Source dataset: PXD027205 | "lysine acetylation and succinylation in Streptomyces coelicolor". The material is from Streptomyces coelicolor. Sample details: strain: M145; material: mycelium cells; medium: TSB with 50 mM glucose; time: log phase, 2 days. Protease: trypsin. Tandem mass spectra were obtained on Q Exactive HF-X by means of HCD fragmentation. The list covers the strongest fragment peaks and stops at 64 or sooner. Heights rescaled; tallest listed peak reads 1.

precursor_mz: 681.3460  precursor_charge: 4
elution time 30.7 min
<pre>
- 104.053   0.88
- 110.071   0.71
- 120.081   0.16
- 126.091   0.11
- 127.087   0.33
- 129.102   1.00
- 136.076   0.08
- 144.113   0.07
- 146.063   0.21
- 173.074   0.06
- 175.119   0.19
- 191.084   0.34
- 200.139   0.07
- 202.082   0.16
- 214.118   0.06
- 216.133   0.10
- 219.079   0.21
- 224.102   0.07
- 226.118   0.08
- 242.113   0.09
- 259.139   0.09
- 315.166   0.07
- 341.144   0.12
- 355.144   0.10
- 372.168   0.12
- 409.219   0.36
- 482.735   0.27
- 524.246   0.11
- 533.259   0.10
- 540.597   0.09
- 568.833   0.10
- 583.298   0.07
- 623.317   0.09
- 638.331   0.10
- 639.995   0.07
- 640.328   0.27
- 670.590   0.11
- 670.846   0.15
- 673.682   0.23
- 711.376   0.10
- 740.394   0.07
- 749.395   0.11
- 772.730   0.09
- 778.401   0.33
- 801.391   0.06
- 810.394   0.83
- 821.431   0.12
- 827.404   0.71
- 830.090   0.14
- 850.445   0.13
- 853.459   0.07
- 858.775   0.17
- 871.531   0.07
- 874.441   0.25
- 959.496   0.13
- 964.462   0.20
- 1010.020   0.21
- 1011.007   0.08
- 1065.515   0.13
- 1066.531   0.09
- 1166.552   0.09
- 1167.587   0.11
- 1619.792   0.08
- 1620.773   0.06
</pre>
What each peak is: 175.119 y1, 409.219 y3, 524.246 y4, 623.317 y5, 827.404 y7, 964.462 y8, 482.735 y8^2+, 1065.515 y9, 533.259 y9^2+, 1166.552 y10, 640.328 y11^2+, 1619.792 y14, 810.394 y14^2+, 540.597 y14^3+, 874.441 y15^2+, 583.298 y15^3+, 959.496 y17^2+, 639.995 y17^3+, 1010.020 y18^2+, 673.682 y18^3+, 711.376 y19^3+, 749.395 y20^3+, 778.401 y21^3+, 219.079 b2, 801.391 y14-18^2+, 372.168 b3-18, 191.084 a2, 202.082 internal SN, 226.118 internal PQ, 259.139 internal SK(+43.01), 315.166 internal SNL, 341.144 internal PQD, 104.053 immonium M, 110.071 immonium H, 120.081 immonium F, 136.076 immonium Y
Peptide call: MSK(+43.01)SNLTGIKPQDLTTHFGVDAYR
Probability correct: 90%
Chemical formula: C118H188N34O38S | Explained intensity: 67% | Bonds covered: 17 of 23 | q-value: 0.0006 | Taxon: Streptomyces coelicolor